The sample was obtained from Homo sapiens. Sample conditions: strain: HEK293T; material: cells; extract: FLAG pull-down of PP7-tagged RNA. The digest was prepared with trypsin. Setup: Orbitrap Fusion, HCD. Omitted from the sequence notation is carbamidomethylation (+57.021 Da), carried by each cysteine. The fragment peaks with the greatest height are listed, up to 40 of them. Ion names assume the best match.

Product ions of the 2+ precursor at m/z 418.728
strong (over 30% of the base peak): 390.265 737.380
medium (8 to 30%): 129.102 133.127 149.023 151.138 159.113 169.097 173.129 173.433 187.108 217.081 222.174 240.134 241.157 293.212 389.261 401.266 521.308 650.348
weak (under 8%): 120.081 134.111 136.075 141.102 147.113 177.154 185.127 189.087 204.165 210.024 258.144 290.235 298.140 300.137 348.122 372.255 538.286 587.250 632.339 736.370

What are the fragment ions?
133.13 (y1-H2O), 134.11 (y1-NH3), 151.14 (y1), 159.11 (a2), 169.10 (b2-H2O), 187.11 (b2), 189.09 (internal-SE-CO), 204.17 (y2-H2O), 217.08 (internal-SE), 222.17 (y2), 240.13 (internal-PAA), 293.21 (y3), 298.14 (b3-H2O), 300.14 (internal-MPA), 348.12 (internal-SEM), 372.26 (y4-H2O), 390.27 (y4), 521.31 (y5), 632.34 (y6-H2O), 650.35 (y6), 737.38 (y7)

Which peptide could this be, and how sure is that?
1. VSEMPAAK[Label:2H(4)] (very strong, 99%)